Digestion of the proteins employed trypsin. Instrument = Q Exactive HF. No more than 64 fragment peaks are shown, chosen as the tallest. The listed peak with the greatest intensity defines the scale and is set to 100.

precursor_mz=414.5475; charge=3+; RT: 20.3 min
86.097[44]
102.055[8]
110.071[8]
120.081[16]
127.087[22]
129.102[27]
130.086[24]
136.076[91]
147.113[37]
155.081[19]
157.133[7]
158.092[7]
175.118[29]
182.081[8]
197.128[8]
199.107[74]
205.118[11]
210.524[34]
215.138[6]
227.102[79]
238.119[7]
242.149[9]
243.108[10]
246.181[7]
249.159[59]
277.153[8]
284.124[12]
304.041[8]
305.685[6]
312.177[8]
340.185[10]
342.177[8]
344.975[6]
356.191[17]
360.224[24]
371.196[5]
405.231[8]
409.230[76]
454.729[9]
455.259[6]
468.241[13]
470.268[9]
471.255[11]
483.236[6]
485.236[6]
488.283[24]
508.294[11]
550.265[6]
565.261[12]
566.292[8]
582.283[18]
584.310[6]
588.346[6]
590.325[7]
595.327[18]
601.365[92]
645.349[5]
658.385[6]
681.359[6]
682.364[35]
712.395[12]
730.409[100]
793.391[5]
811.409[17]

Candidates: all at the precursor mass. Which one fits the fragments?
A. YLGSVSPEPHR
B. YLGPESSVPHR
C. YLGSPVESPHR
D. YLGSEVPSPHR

Answer: B

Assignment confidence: 99%
Labelled peaks:
imm. L/I	86.097
imm. E	102.055
imm. H	110.071
imm. Y	136.076
y1-NH3	158.092
y1	175.118
y3++	205.118
a2	249.159
b2	277.153
int(GPE)	284.124
y2	312.177
y3	409.230
y8++	454.729
y9++	483.236
y4	508.294
y5	595.327
y6	682.364
y7-H2O	793.391
y7	811.409